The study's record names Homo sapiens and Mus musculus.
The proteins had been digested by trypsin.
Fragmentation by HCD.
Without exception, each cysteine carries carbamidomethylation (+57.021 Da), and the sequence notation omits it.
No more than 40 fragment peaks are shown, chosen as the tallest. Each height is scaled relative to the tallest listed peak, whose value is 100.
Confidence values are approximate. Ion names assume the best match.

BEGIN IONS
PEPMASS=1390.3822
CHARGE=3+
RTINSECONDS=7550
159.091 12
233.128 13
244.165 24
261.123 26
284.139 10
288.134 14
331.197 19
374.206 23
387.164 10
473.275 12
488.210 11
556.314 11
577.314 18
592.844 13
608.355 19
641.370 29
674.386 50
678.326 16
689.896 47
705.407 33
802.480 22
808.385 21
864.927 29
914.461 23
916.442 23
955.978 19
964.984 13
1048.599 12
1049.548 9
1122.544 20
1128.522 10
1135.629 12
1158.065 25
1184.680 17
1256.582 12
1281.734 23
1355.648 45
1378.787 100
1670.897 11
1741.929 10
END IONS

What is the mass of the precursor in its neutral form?
Applying (m/z − 1.00728) × 3 yields 4168.125 Da.

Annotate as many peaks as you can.
y2 +PK 244.165 | y3 +S 331.197 | y6 +PFV 674.386 | y7 +K 802.480 | y10 +PWV 1184.680 | y10^2 592.844 | y11 +P 1281.734 | y11^2 641.370 | y12 +P 1378.787 | y12^2 689.896 | y14 +YE 1670.897 | y15 +A 1741.929 | b9 916.442 | b11 +PD 1128.522 | b12 +Q 1256.582 | b13 +V 1355.648 | b13^2 678.326 | b15^2 +PY 808.385 | b16^2 +I 864.927 | b17^2 +V 914.461 | b18^2 +T 964.984 | b20^2 +WE 1122.544 | b21^2 +A 1158.065 | b18-H2O^2 955.978 | int. PY-CO 233.128 | int. PY 261.123 | int. PW 284.139 | int. TW 288.134 | int. PYI 374.206 | int. WEA 387.164 | int. VPYI 473.275 | int. TWEA 488.210 | int. PPPWV 577.314 | int. PPWVK 608.355 | int. PPPWVK 705.407 | immonium W 159.091

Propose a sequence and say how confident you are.
VFSPGPHGHPDQVPYIVTWEAIAYEPPPWVKPFVSPK
Estimated confidence: confident, 99%

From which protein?
Gag-Pol polyprotein (A0A240FAT1, Mus musculus), residues 68 to 104 (other genes whose proteins hold it: 11).

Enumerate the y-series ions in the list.
y2, y3, y6, y7, y10, y11, y12, y14 and y15.

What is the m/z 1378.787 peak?
At m/z 1378.787 the ion is y12, which denotes the last 12 residues (PPPWVKPFVSPK), charge 1+.

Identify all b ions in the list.
b9, b11, b12, b13, b15, b16, b17, b18, b20 and b21.